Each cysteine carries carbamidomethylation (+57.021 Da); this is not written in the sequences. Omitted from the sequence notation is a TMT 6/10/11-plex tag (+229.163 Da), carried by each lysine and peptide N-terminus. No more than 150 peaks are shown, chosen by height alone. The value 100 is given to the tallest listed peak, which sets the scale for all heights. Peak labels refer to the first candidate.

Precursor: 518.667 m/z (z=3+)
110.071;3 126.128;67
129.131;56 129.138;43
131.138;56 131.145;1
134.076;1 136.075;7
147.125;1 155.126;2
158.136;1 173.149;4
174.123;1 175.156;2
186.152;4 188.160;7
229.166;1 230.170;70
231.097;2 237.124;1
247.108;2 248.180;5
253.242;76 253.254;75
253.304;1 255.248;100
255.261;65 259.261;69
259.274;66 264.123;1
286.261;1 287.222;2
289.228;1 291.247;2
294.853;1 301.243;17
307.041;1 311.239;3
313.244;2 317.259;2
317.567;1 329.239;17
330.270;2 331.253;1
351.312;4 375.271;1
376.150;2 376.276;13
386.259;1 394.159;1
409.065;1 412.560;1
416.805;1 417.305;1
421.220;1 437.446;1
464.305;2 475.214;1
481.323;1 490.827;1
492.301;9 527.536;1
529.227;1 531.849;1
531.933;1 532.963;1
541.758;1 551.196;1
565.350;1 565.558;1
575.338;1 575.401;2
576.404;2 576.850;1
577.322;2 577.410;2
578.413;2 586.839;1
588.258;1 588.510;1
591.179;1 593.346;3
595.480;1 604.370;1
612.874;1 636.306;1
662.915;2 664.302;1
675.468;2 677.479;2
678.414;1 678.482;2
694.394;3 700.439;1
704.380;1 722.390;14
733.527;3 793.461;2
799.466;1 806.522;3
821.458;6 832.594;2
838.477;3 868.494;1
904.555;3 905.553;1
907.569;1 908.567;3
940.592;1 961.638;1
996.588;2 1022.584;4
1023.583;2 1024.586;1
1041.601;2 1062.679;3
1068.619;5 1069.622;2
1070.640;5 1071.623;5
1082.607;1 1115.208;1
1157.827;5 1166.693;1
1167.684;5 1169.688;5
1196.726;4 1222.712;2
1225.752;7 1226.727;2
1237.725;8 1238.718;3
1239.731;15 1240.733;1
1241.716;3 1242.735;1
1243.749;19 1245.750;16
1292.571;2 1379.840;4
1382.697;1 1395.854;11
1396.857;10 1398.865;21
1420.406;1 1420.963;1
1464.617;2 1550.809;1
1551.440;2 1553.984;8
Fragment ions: 376.276 = y1 +K, 733.527 = y2 +K, 832.594 = y3 +V, 416.805 = y3(2+), 961.638 = y4 +E, 481.323 = y4(2+), 1062.679 = y5 +T, 531.849 = y5(2+), 1225.752 = y6 +Y, 329.239 = b1 +V, 492.301 = b2 +Y, 593.346 = b3 +T, 722.390 = b4 +E, 821.458 = b5 +V, 604.370 = y6-H2O(2+), 575.338 = b3-H2O, 704.380 = b4-H2O, 301.243 = a1, 464.305 = a2, 565.350 = a3, 694.394 = a4, 793.461 = a5, 1553.984 = p, 136.075 = immonium Y, 230.170 = cleaved tag, 126.128 = tag reporter, 129.131 = tag reporter, 129.138 = tag reporter, 131.138 = tag reporter, 131.145 = tag reporter
Candidate sequences:
1) VYTEVKK [0.90]
Molecular formula: C64[13C]12H127N12[15N]3O18 | Monoisotopic mass: 1552.9797 Da | Share of listed intensity explained: 36% | Cleavages seen: 6 of 6 | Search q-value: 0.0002 | Precursor neutral mass: 1552.979 Da | Stretches of unproven order: none

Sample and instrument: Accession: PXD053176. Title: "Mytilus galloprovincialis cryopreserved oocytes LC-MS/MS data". The sample was taken from Mytilus galloprovincialis. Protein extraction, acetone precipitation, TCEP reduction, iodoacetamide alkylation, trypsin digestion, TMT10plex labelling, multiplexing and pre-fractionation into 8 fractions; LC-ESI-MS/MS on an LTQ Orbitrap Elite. Recorded for this sample: material: oocytes; multiplexed conditions: seawater control, DMSO 1.5 M, ethylene glycol 1.5 M, each cryoprotectant with flash freezing or monitored slow freezing; fraction: 6. Proteins were cut into peptides with trypsin. Recorded on LTQ Orbitrap Elite.